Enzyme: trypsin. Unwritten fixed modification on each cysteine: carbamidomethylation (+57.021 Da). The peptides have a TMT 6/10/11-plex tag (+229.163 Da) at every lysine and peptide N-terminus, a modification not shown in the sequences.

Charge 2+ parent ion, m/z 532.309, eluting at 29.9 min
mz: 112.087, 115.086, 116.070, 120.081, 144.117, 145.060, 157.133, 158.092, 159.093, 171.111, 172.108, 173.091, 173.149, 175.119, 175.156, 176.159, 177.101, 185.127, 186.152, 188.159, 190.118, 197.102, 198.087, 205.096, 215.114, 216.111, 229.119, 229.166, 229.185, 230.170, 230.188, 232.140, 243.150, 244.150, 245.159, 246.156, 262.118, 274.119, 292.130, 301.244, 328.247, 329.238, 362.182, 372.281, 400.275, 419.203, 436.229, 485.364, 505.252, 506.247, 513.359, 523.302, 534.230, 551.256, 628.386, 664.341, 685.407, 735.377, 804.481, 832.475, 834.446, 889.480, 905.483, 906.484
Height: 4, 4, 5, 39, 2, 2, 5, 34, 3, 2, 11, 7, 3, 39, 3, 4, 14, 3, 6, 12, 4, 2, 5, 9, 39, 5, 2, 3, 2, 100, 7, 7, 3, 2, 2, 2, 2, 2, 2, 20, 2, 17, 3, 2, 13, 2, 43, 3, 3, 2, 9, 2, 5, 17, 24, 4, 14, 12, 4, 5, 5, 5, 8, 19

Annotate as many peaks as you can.
175.119: y1+ +R, 232.140: y2+ +G, 436.229: y4+ +GF, 551.256: y5+ +N[Deamidated], 664.341: y6+ +I, 400.275: b2+ +IG, 513.359: b3+ +I, 628.386: b4+ +N[Deamidated], 685.407: b5+ +G, 832.475: b6+ +F, 158.092: y1-NH3+, 215.114: y2-NH3+, 362.182: y3-NH3+, 419.203: y4-NH3+, 534.230: y5-NH3+, 372.281: a2+, 485.364: a3+, 804.481: a6+, 523.302: precursor-H2O++, 171.111: internal GI, 177.101: internal GF-CO, 205.096: internal GF, 229.119: internal IN[Deamidated], 262.118: internal GFG, 112.087: imm R-NH3, 120.081: imm F, 230.170: cleaved tag, 159.093: y1-NH3+ iso1

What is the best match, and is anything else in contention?
IGIN[Deamidated]GFGR
Reliability: 99%
Next best: nothing close

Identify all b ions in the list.
b2, b3, b4, b5 and b6.